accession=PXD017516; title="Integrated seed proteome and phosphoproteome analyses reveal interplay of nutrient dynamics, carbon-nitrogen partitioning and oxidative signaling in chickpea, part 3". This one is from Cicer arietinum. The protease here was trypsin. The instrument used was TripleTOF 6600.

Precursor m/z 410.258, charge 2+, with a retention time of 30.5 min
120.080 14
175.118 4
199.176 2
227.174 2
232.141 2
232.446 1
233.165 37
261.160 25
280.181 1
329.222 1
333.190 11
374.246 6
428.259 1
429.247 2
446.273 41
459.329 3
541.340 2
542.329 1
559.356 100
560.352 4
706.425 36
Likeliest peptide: IFLLTGR
How sure: secure, 99%
Formula: C39H66N10O9; Monoisotopic mass: 818.5014 Da; Bond coverage: 6 of 6; Residues whose order the peaks leave open: none
Identified fragments: y1 175.118 | y2 232.141 | y3 333.190 | y4 446.273 | y5 559.356 | y5 2+ 280.181 | y6 706.425 | b2 261.160 | b3 374.246 | y4-H2O 428.259 | y4-NH3 429.247 | y5-H2O 541.340 | y5-NH3 542.329 | a2 233.165 | internal-LL 227.174 | imm. F 120.080